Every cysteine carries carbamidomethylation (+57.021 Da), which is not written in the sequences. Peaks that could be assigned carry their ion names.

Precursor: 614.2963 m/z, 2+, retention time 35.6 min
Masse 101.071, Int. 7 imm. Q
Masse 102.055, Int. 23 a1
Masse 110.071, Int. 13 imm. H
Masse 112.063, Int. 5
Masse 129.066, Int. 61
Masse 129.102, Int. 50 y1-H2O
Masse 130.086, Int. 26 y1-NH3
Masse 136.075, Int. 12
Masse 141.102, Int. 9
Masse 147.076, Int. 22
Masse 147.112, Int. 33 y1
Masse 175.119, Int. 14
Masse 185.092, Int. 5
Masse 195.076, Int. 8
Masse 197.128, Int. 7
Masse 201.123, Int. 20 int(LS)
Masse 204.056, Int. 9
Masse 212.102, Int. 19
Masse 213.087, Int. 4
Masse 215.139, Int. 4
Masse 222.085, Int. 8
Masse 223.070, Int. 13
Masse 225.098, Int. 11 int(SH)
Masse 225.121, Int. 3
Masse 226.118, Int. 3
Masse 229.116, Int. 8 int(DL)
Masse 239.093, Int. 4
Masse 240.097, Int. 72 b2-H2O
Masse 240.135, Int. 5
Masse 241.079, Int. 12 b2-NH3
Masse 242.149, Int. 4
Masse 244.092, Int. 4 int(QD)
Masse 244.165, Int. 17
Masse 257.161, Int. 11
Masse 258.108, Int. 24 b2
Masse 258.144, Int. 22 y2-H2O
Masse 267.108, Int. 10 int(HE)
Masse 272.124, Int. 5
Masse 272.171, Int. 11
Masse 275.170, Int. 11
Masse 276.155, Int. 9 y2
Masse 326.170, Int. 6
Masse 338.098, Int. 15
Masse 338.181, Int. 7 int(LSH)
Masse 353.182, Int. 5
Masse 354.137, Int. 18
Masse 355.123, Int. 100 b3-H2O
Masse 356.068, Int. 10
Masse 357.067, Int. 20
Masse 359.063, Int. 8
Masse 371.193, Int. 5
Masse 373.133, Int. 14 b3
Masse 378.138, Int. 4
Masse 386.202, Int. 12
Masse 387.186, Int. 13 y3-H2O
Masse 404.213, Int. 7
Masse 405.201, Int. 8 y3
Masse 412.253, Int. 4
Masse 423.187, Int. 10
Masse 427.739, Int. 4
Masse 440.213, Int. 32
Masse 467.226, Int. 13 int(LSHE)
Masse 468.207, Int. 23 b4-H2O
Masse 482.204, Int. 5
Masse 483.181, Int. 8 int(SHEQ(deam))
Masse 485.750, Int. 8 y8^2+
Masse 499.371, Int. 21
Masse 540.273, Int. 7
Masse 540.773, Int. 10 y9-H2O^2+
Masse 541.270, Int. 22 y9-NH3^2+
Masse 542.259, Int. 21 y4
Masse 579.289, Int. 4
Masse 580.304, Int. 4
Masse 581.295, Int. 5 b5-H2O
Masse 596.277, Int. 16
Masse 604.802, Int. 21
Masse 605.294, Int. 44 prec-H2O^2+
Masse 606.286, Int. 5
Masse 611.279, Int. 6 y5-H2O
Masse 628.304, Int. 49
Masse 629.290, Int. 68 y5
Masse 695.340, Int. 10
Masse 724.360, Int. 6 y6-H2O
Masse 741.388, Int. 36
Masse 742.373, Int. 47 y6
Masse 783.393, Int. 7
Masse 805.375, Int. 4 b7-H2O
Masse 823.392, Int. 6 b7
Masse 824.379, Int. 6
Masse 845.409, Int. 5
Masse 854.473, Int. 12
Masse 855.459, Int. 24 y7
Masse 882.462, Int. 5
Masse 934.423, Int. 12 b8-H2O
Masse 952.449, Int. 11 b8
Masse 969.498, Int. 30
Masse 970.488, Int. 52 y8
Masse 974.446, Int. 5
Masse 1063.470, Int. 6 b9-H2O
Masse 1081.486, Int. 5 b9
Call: EQDLLSHEQ(deam)K, fairly confident
Mods: deamidation on Q9 | Molecular formula: C51H82N14O21 | Calculated monoisotopic mass: 1226.5779 Da | Error: +0.1 ppm | Share of listed intensity explained: 56% | Backbone bonds with an ion: 8 of 9 | Protein match: Semenogelin-1 (SEMG1, P04279) | Residues: 414-423 | Species: Homo sapiens | Precursor neutral mass: 1226.578 Da

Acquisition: Organism: Homo sapiens. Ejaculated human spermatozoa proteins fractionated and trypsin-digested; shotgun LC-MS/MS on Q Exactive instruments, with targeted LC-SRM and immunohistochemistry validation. Conditions of this sample: material: ejaculated spermatozoa. Protease: trypsin. The peptide ions were fragmented by HCD.